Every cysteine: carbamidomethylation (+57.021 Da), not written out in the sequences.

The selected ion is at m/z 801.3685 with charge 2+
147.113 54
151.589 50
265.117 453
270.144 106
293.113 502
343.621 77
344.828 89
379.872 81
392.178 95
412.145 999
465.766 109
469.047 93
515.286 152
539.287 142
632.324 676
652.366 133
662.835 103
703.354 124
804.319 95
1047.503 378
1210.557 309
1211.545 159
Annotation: 147.113 (y(1) +K) | 632.324 (y(6)) | 1047.503 (y(11)) | 1210.557 (y(12) +Y) | 293.113 (b(2) +EY) | 392.178 (b(3) +V) | 265.117 (a(2))
Best match: EYVYGTAADPTSAEK (confidence 90%)
Mods: none; Elemental formula: C70H104N16O27; Monoisotopic mass: 1600.7257 Da; Matched intensity: 50%; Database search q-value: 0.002; Precursor neutral mass: 1600.722 Da; Residues the ladder does not order: E1-Y2, G5-D9, P10-E14

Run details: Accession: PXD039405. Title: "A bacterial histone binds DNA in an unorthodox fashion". Conditions of this sample: organism: Bdellovibrio bacteriovorus; material: cells; extract: whole cell extract; method: Q Exactive, HCD, 120 min gradient. Proteolytic enzyme: trypsin. Fragmentation was done with HCD.